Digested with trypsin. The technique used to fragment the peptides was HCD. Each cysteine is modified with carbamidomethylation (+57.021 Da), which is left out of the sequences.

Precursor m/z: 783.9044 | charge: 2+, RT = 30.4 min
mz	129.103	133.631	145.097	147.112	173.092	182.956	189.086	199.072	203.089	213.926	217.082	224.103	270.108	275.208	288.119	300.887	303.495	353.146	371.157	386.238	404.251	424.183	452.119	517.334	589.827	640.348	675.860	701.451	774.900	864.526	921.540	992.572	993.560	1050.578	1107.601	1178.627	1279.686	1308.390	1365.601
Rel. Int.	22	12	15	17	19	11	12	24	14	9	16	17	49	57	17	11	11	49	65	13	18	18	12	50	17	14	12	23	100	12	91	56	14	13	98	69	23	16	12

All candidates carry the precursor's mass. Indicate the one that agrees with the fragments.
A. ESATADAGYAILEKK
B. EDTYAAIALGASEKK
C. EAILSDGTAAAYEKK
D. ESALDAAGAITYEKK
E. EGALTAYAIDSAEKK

(A)

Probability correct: 99%
Fragment matches:
147.112 → y1
275.208 → y2
404.251 → y3
517.334 → y4
701.451 → y6
864.526 → y7
921.540 → y8
992.572 → y9
1107.601 → y10
1178.627 → y11
589.827 → y11++
1279.686 → y12
640.348 → y12++
675.860 → y13++
217.082 → b2
288.119 → b3
129.103 → y1-H2O
386.238 → y3-H2O
199.072 → b2-H2O
270.108 → b3-H2O
371.157 → b4-H2O
189.086 → a2
774.900 → p-H2O++
145.097 → internal AT-CO
173.092 → internal AT